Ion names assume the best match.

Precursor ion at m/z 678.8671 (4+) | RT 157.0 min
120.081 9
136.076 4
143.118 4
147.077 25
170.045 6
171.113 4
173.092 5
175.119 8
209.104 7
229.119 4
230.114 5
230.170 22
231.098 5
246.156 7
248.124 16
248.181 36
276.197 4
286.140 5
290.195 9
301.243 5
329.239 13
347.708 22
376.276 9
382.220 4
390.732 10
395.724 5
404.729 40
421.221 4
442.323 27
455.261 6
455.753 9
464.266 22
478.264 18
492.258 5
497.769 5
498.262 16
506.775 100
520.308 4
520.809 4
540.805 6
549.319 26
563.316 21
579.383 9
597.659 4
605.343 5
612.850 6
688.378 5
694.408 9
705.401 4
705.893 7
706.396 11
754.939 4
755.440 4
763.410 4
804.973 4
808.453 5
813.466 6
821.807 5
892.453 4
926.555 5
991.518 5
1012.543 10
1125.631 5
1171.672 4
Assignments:
506.775 b7^2+
404.729 b5^2+
442.323 b2
147.077 y1
347.708 b4^2+
230.170 intact tag
563.316 b8^2+
478.264 b6^2+
498.262 b7-17^2+
248.124 y2
329.239 b1
1012.543 b7
290.195 b3^2+
120.081 imm. F
694.408 b4
579.383 b3
209.104 internal HA
612.850 b9^2+
395.724 b5-18^2+
497.769 b7-18^2+
1125.631 b8
301.243 a1
808.453 b5
230.114 y2-18
173.092 internal TA
231.098 y2-17
286.140 internal VEG
171.113 internal GI
229.119 internal VE
143.118 internal GI-28
Ranked matches: {"[+229.1629]-VIHDNFGIVEGLM[+15.9949]TTVHAITATQ": "fairly high"}
Mods: a TMT 6/10/11-plex tag on the N-terminus and oxidation on M13
Chemical formula: C117[13C]4H195N30[15N]O37S
Monoisotopic mass: 2711.4155 Da
Precursor mass error: +8.7 ppm
Backbone bonds with an ion: 11 of 22
Protein match: Glyceraldehyde-3-phosphate dehydrogenase (GAPDH, P04406)
Position in protein: 163-185
Species: Homo sapiens
Observed mass: 2711.439 Da
Peptide ends: one end was not made by the enzyme

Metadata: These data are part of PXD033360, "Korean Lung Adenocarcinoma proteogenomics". The sample was obtained from Homo sapiens. Sample conditions: material: lung tissue; clinical group: never-smoker lung adenocarcinoma without EGFR or ALK alteration; extract: tryptic peptides, high-pH reversed-phase fraction, global proteome; fraction: 20. Digestion enzyme: trypsin. Instrument = Q Exactive; fragmentation = HCD.